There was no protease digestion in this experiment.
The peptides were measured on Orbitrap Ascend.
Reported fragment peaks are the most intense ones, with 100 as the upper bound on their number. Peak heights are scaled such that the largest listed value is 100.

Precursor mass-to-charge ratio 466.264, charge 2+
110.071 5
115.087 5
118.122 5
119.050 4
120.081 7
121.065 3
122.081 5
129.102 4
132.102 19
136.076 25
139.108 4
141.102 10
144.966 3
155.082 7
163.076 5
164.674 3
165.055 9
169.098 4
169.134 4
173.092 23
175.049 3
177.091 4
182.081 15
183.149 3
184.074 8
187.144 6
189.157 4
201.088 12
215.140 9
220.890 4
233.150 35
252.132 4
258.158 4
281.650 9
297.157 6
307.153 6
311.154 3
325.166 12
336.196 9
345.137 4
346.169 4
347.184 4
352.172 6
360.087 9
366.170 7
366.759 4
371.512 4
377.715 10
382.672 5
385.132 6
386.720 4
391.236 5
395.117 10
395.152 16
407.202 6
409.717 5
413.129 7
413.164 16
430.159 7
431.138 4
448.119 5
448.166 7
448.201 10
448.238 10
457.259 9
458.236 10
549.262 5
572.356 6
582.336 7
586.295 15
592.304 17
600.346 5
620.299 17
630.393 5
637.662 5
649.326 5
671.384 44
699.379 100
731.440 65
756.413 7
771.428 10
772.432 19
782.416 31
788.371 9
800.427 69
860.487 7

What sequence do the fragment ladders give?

The precursor m/z of 466.264 at charge 2+ translates to a neutral mass of 930.513 Da.

The y-ion series, read from the C-terminus, with a start of 19.018 (water plus a proton):
y1 132.102: +113.084 = L/I
y2 233.150: +101.048 = T
y? 630.393: +397.243 = an unread stretch
y? 731.440: +101.047 = T
y? 860.487: +129.047 = E
Taking the last y ion from MH+ leaves 71.03 = A

Here is the b series, read from the N-terminus and starting from a proton (1.007):
b2 201.088: +200.081 = a mass that would fit A + E, or C + P
b4 458.236: +257.148 = a mass that would fit E + K, or R + T
b? 586.295: +128.059 = a mass that would fit Q, or A + G
b? 699.379: +113.084 = L/I
b? 800.427: +101.048 = T
Remainder from the last b ion to MH+ minus water: 113.08 = L/I

Between the cleavages of b 458.236 and y 630.393, by the precursor mass: 156.10 = R

From these steps alone: AETR[128.059]LTL. Each L may be isoleucine.

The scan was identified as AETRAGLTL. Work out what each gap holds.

The gap of 128.059 is AG, calculated 128.059.
Total: 930.513 Da calculated, 930.513 Da from the precursor.

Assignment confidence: 99%
Labelled peaks:
y1 132.10
y2 233.15
y6 630.39
y7 731.44
y8 860.49
b2 201.09
b4 458.24
b6 586.30
b7 699.38
b8 800.43
y2-H2O 215.14
b8-H2O 782.42
a2 173.09
a7 671.38
a8 772.43
precursor-H2O++ 457.26
internal TR 258.16